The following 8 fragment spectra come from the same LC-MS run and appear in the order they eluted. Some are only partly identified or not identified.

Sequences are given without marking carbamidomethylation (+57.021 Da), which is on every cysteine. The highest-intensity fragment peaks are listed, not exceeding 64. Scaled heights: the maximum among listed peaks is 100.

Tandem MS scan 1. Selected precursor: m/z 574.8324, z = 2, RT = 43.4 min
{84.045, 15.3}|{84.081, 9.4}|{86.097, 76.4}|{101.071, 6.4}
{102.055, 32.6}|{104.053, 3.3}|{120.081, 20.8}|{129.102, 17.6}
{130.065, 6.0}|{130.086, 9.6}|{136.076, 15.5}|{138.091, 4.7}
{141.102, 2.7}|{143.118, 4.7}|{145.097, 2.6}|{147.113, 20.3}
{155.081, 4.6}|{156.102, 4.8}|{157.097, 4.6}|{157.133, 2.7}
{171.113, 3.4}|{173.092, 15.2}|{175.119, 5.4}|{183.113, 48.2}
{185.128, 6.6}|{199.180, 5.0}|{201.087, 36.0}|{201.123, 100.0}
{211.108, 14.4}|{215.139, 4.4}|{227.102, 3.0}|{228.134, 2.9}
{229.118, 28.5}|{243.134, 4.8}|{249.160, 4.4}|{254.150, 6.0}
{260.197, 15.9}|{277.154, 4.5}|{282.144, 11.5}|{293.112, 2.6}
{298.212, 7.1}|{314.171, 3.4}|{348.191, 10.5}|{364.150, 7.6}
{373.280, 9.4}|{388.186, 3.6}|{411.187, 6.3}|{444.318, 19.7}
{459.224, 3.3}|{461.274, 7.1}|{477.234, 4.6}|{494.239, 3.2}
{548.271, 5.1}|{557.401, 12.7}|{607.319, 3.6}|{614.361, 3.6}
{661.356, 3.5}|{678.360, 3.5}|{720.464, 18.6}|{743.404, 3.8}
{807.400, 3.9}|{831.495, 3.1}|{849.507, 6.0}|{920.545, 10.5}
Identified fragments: y1 +K = 147.11; y2 +L = 260.20; y3 +L = 373.28; y4 +A = 444.32; y5 +I = 557.40; y6 +Y = 720.46; y7 +E = 849.51; y8 +A = 920.55; b2 +EV = 229.12; y1-H2O = 129.10; y1-NH3 = 130.09; y7-H2O = 831.50; b2-H2O = 211.11; b3-H2O = 282.14; b4-H2O = 411.19; a1 = 102.06; a2 = 201.12; internal-VA-CO = 143.12; internal-IA-CO = 157.13; internal-VA = 171.11; internal-AE-CO = 173.09; internal-IA = 185.13; internal-AE = 201.09; internal-YI-CO = 249.16; internal-YI = 277.15; internal-EY = 293.11; internal-IAL = 298.21; internal-YIA = 348.19; internal-AEY = 364.15; internal-YIAL = 461.27; internal-AEYI = 477.23; imm E-H2O = 84.05; imm K-NH3 = 84.08; imm L/I = 86.10; imm Y = 136.08
Best hit: EVAEYIALLK, almost certain
Precursor neutral mass: 1147.650 Da

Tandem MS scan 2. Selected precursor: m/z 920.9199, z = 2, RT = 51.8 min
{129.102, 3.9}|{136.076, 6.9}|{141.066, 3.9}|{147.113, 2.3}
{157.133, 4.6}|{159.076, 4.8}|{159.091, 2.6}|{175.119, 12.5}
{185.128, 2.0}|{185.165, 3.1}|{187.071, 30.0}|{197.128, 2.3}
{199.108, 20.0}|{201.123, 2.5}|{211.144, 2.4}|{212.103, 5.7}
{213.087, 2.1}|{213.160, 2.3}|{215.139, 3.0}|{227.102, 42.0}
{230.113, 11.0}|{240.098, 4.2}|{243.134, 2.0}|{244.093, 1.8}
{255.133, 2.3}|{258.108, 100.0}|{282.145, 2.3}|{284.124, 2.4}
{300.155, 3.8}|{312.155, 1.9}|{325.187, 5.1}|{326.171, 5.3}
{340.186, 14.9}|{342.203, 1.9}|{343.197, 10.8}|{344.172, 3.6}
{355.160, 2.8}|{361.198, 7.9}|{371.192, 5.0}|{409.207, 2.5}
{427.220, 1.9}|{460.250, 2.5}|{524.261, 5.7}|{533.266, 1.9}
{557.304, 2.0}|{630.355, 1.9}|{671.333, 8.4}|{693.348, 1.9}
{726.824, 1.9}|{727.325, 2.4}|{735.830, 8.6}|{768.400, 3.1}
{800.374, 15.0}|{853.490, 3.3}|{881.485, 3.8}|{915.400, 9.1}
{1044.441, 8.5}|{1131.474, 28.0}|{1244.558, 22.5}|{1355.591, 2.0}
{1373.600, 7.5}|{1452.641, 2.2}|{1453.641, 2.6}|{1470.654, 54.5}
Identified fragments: y1 +R = 175.12; y2 +W = 361.20; y3 +Y = 524.26; y4 +F = 671.33; y5 +E = 800.37; y6 +D = 915.40; y7 +E = 1044.44; y8 +S = 1131.47; y9 +L = 1244.56; y10 +E = 1373.60; y11 +P = 1470.65; y11^2 = 735.83; b2 +AD = 187.07; b3 +A = 258.11; b4 +L = 371.19; y2-NH3 = 344.17; y10-H2O = 1355.59; y11-H2O = 1452.64; y11-H2O^2 = 726.82; b3-H2O = 240.10; a2 = 159.08; a3 = 230.11; a4 = 343.20; internal-AL-CO = 157.13; internal-AL = 185.13; internal-PE-CO = 199.11; internal-LS = 201.12; internal-LP = 211.14; internal-EL-CO = 215.14; internal-PE = 227.10; internal-EL = 243.13; internal-DAL = 300.16; internal-LPE = 340.19; internal-PELS = 427.22; imm Y = 136.08; imm W = 159.09; y11-H2O^2 isotope = 727.33; y11-H2O isotope = 1453.64
Best hit: ADALPELSEDEFYWR, almost certain
Precursor neutral mass: 1839.825 Da

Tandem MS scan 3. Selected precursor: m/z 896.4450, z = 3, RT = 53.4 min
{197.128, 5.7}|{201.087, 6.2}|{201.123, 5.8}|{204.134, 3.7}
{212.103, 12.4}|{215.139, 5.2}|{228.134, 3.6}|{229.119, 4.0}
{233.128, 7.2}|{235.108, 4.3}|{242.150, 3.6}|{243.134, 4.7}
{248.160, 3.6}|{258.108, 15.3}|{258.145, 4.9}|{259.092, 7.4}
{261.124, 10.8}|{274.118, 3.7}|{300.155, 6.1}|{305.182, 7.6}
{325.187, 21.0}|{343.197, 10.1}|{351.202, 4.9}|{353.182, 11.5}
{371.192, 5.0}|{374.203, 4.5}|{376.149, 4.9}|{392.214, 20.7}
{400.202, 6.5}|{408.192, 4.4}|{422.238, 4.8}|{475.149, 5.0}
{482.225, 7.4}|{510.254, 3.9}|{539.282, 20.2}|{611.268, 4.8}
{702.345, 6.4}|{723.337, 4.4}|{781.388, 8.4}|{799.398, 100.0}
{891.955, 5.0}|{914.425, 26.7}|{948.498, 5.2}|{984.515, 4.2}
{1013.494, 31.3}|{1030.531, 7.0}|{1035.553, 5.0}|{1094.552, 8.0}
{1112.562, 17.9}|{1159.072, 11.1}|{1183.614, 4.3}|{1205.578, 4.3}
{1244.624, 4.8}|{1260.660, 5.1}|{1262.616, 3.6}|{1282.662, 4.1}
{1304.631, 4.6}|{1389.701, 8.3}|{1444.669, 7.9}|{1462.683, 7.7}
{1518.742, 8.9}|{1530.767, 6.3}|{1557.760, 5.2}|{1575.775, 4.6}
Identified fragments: y2 +TK = 248.16; y3 +G = 305.18; y4 +S = 392.21; y5 +F = 539.28; y6 +Y = 702.35; y7 +P = 799.40; y7^2 = 400.20; y8 +D = 914.43; y9 +V = 1013.49; y10 +V = 1112.56; y12 +GL = 1282.66; y16^2 = 891.96; y17^2 +I = 948.50; y19^2 +EY = 1094.55; y20^2 +E = 1159.07; b2 +EA = 201.09; b3 +G = 258.11; b4 +L = 371.19; b13 = 1462.68; b14 +L = 1575.78; y4-H2O = 374.20; y7-H2O = 781.39; b4-H2O = 353.18; b5-H2O = 482.23; b6-H2O = 611.27; b13-H2O = 1444.67; b13-NH3^2 = 723.34; b14-H2O = 1557.76; a4 = 343.20; internal-LE-CO = 215.14; internal-PY-CO = 233.13; internal-FS = 235.11; internal-AGL = 242.15; internal-LE = 243.13; internal-EE = 259.09; internal-PY = 261.12; internal-GLE = 300.16; internal-DPY = 376.15; internal-PYF = 408.19
Best hit: EAGLEEYIRENTGLVVDPYFSGTK, almost certain
Precursor neutral mass: 2686.313 Da

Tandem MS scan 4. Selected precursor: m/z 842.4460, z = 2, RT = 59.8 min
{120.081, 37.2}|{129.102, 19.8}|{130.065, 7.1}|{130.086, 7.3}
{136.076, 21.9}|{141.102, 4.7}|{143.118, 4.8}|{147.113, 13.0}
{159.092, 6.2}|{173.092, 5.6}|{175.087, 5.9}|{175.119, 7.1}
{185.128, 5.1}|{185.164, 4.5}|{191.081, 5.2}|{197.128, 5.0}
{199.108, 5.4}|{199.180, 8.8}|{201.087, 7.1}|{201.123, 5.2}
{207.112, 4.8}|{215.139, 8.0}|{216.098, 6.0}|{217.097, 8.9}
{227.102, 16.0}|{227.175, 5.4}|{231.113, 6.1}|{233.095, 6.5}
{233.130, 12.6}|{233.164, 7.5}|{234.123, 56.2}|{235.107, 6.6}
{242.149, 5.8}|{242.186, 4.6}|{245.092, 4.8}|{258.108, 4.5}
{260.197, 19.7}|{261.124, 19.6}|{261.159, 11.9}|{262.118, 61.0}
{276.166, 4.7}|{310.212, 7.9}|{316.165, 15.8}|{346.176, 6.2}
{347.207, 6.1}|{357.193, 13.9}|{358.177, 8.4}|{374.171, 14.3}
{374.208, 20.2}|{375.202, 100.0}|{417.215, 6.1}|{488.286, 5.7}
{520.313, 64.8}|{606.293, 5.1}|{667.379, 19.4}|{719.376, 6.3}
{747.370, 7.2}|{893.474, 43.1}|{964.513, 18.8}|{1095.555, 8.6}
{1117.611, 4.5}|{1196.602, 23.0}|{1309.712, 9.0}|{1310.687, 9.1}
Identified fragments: y1 +R = 175.12; y3 +AE = 375.20; y4 +I = 488.29; b10 = 1196.60; b11 +I = 1309.71; y3-H2O = 357.19; y3-NH3 = 358.18; a2 = 216.10
Best hit: NERQNQNAKIIAER, about even; or KSHDVVTQALDMLAR, less likely
More than one peptide fits the precursor and some of the fragments.
Precursor neutral mass: 1682.877 Da

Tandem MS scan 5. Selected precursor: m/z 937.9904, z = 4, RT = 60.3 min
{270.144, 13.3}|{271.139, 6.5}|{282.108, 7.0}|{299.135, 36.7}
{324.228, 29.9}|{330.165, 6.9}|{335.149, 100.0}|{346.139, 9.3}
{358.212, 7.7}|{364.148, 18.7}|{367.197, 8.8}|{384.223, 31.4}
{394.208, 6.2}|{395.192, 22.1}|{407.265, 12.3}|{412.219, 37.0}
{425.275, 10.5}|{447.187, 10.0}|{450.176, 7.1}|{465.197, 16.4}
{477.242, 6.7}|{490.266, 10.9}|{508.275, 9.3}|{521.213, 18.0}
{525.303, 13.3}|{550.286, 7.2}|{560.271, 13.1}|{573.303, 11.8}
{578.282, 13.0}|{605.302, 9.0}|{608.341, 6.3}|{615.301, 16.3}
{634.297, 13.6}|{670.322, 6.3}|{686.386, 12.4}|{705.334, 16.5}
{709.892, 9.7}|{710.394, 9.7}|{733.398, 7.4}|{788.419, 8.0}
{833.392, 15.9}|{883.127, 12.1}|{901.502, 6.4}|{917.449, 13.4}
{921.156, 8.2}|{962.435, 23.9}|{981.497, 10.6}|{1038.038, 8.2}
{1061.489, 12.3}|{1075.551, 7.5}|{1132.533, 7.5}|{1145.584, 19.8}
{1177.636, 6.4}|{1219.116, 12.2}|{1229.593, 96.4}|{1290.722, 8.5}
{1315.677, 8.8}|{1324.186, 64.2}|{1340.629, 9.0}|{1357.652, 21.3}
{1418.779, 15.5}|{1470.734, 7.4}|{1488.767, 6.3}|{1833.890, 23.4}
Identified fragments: y2 +CR = 335.15; y3 +D = 450.18; y4 +A = 521.21; y5 +I = 634.30; y6 +A = 705.33; y7 +Q = 833.39; y8 +E = 962.44; y10 +AV = 1132.53; y11 +P = 1229.59; y11^2 = 615.30; y12 +Q = 1357.65; y13 +I = 1470.73; y16 +PEH = 1833.89; y16^2 = 917.45; y17^2 +K = 981.50; y18^2 +I = 1038.04; y20^2 +SQ = 1145.58; y21^2 +F = 1219.12; y23^2 +PL = 1324.19; y23^3 = 883.13; y26^2 +TDL = 1488.77; y28^3 +TF = 1075.55; b3 +SNP = 299.14; b4 +L = 412.22; b5 +L = 525.30; y12-NH3 = 1340.63; y12-H2O^2 = 670.32; y23-NH3^2 = 1315.68; b3-NH3 = 282.11; b4-H2O = 394.21; b4-NH3 = 395.19; b5-NH3 = 508.28; b6-H2O = 608.34; a3 = 271.14; a4 = 384.22; internal-PLL = 324.23; internal-TDL = 330.17; internal-FTD-H2O = 346.14; internal-PLF = 358.21; internal-FTD = 364.15; internal-PLLT = 425.28; internal-TFTD = 465.20; internal-PEHI = 477.24; internal-PLFSQ = 573.30; internal-PEHIQ = 605.30; internal-PLFSQI = 686.39
Best hit: SNPLLTFTDLPLFSQIKPEHIQPAVEQAIADCR, almost certain
Precursor neutral mass: 3747.932 Da

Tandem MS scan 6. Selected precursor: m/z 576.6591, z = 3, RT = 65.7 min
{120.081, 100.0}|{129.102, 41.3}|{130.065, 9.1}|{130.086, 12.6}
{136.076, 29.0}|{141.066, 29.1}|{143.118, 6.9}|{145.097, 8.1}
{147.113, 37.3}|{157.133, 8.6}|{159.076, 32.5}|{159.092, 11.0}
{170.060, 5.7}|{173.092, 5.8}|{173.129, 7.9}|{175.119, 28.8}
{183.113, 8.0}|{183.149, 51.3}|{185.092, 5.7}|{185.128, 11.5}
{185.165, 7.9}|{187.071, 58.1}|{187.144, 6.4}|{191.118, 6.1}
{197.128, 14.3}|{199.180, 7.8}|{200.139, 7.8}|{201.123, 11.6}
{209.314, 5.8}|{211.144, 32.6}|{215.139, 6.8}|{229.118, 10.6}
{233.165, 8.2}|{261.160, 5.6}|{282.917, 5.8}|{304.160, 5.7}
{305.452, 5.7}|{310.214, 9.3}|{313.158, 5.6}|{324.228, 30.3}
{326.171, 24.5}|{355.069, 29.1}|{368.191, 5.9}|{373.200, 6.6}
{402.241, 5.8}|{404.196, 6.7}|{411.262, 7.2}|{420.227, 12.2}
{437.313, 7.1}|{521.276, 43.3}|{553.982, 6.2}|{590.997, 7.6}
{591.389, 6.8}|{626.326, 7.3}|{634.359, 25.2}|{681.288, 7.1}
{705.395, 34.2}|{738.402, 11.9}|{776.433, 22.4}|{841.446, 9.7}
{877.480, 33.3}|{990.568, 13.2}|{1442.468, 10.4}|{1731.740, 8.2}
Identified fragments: y1 +K = 147.11; y3 +CL = 420.23; y4 +T = 521.28; y5 +L = 634.36; y6 +A = 705.40; y7 +A = 776.43; y8 +T = 877.48; y9 +L = 990.57; b2 +GE = 187.07; b7 = 738.40; y1-H2O = 129.10; y1-NH3 = 130.09; a2 = 159.08; internal-PIL = 324.23; internal-LDP = 326.17; internal-PILL = 437.31
Best hit: GELDPILLTAALTCLK, almost certain
Precursor neutral mass: 1726.955 Da

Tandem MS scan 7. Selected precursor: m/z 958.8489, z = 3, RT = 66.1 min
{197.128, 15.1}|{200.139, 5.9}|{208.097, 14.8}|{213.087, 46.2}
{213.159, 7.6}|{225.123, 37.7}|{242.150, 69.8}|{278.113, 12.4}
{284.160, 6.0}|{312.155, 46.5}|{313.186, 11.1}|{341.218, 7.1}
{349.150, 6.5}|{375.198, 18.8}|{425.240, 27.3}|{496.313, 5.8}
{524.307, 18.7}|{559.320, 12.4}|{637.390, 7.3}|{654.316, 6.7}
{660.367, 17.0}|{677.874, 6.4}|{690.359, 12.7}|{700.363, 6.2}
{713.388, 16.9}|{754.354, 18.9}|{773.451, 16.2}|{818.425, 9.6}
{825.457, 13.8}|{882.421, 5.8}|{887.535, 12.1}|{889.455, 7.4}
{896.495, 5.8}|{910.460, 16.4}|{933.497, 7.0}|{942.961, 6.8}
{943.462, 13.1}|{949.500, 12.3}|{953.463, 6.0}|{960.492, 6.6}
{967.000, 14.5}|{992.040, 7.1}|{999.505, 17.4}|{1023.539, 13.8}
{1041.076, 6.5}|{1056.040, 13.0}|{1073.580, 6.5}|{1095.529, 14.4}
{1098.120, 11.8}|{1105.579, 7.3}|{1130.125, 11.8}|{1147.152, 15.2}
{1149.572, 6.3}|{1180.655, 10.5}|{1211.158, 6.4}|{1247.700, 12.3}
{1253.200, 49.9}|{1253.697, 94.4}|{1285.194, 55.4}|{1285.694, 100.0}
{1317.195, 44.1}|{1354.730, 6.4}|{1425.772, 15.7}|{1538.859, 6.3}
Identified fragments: y6 = 754.35; y7 +Q = 882.42; y8 +A = 953.46; y10 +AA = 1095.53; y22^2 = 1211.16; y24^2 +PD = 1317.20; b2 +LQ = 242.15; b22^2 = 1147.15; y6-CH4SO = 690.36; y7-CH4SO = 818.43; y8-CH4SO = 889.46; y9-CH4SO = 960.49; y24-CH4SO^2 = 1285.19; b2-NH3 = 225.12; b15-NH3^2 = 825.46; internal-PDV = 312.16; internal-PDVL = 425.24; internal-PDVLV = 524.31; internal-PDVLVI = 637.39; y24-CH4SO^2 isotope = 1285.69
Best hit: LQPDVLVILGDRFEALAAAQTAM(ox)IM(ox)R, highly likely
Precursor neutral mass: 2873.525 Da

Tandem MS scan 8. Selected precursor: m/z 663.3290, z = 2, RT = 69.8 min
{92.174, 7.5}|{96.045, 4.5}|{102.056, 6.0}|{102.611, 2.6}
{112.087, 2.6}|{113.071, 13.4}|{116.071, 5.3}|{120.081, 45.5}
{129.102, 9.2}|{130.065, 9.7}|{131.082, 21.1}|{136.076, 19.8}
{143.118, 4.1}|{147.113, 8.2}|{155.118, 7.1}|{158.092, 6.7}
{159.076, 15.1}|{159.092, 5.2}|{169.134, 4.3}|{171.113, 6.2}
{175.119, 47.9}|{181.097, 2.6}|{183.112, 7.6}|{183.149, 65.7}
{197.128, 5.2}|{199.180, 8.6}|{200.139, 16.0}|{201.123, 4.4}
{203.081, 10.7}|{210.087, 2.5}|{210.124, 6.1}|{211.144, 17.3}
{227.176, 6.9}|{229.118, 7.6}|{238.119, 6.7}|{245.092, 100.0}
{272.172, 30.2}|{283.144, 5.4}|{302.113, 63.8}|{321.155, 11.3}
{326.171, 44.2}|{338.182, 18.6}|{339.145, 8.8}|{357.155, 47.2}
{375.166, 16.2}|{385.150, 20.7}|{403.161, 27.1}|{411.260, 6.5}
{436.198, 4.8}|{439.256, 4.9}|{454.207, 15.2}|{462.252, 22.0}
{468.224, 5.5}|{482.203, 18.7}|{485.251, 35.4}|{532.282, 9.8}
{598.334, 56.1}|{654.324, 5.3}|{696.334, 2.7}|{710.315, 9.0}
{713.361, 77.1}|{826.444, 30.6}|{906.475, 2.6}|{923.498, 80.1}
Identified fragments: y1 +R = 175.12; y8 = 923.50; y8^2 = 462.25; b3 +TDW = 403.16; y1-NH3 = 158.09; y8-NH3 = 906.48; b3-H2O = 385.15; a3 = 375.17; precursor-H2O^2 = 654.32; imm R-NH3 = 112.09; imm F = 120.08; imm W = 159.09
Best hit: TDWSDAIFSKR, about even
Precursor neutral mass: 1324.643 Da

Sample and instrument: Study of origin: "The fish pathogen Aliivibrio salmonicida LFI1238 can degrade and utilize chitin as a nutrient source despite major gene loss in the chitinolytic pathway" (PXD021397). Organism(s): Aliivibrio salmonicida LFI1238. The sample: strain: LFI1238; medium: minimal medium with 1% beta-chitin as sole carbon source; time: mid-exponential phase. Digestion enzyme: trypsin. The peptide ions were fragmented by HCD; the mass spectrometer was Q Exactive.